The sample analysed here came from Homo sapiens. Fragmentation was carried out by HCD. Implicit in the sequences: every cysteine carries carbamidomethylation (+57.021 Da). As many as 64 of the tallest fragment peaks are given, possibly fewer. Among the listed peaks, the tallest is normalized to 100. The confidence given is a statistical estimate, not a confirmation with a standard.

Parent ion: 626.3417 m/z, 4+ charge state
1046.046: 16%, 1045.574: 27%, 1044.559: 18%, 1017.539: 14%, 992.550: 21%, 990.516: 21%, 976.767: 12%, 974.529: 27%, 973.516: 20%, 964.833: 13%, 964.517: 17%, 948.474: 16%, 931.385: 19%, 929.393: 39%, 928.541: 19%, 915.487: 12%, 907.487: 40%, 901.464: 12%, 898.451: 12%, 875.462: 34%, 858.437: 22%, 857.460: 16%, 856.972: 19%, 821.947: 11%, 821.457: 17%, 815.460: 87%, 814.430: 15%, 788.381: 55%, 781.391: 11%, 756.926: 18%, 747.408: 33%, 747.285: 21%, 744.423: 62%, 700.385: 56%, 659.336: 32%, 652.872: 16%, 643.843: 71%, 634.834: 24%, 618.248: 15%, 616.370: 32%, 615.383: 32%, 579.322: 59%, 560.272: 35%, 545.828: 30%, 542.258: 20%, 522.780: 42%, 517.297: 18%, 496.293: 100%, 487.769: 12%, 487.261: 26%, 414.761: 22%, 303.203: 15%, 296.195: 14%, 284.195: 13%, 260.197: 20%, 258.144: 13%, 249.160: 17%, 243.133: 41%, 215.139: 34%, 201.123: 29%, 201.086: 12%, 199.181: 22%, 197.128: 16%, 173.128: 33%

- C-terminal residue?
  K = lysine.

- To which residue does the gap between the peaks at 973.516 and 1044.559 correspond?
  Subtraction gives 71.043, which matches the residue mass of alanine (A) (71.037).

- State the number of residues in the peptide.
  Length: 23 residues.

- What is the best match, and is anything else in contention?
  AVLEYLTAEILELAGNAARDNKK
ID confidence: confident

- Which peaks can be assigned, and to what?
  973.52 y9, 487.26 y9^2+, 1044.56 y10, 522.78 y10^2+, 579.32 y11^2+, 643.84 y12^2+, 700.39 y13^2+, 756.93 y14^2+, 821.46 y15^2+, 856.97 y16^2+, 907.49 y17^2+, 1045.57 y19^2+, 284.20 b3, 990.52 b9, 634.83 y12-H2O^2+

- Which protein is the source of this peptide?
  Histone H2A type 1-B/E (H2AC4, P04908), residues 54 to 76; the same sequence is also encoded elsewhere (other genes: 12).